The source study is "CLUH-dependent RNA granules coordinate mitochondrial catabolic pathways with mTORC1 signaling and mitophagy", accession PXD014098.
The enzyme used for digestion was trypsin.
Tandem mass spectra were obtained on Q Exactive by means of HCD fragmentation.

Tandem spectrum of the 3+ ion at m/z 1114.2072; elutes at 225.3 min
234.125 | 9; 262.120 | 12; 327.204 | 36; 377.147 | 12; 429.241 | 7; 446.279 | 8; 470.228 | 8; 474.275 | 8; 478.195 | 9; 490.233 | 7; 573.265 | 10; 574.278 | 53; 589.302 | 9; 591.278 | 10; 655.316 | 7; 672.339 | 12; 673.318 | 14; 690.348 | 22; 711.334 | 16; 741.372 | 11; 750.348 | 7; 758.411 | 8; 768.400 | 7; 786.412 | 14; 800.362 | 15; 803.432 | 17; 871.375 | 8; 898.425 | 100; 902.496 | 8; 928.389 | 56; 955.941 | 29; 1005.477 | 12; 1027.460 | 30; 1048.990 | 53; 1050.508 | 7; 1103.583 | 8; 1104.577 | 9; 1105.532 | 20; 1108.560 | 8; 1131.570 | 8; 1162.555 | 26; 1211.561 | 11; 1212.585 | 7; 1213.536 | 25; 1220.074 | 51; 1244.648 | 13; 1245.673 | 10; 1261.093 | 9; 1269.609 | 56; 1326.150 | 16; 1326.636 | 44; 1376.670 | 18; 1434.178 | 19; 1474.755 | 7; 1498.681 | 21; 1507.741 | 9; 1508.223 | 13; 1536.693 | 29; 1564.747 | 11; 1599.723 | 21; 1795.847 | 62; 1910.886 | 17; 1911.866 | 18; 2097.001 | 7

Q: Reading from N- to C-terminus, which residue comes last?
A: Arginine, R.

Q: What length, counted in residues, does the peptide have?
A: Length: 30 residues.

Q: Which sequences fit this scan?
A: VLNFDTLVDNISVDPVTGDLWVGC[Carbamidomethyl]HPNGMR
Chance of being right: 0.99
Also possible: -

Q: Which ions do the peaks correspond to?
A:
574.278: y5
711.334: y6
871.375: y7
928.389: y8
1027.460: y9
1213.536: y10
1326.636: y11
1498.681: y13
1599.723: y14
800.362: y14 2+
1795.847: y16
898.425: y16 2+
1910.886: y17
955.941: y17 2+
1005.477: y18 2+
2097.001: y19
1048.990: y19 2+
1105.532: y20 2+
1162.555: y21 2+
1220.074: y22 2+
1269.609: y23 2+
1326.150: y24 2+
1376.670: y25 2+
1434.178: y26 2+
1564.747: y28 2+
327.204: b3
474.275: b4
589.302: b5
690.348: b6
803.432: b7
902.496: b8
1131.570: b10
1244.648: b11
1211.561: y22-NH3 2+
1261.093: y23-NH3 2+
672.339: b6-H2O
673.318: b6-NH3
786.412: b7-NH3
446.279: a4
1103.583: a10
234.125: int. NF-CO
262.120: int. NF
377.147: int. NFD
470.228: int. PVTGD
478.195: int. NFDT
490.233: int. LNFD
1104.577: a10 13C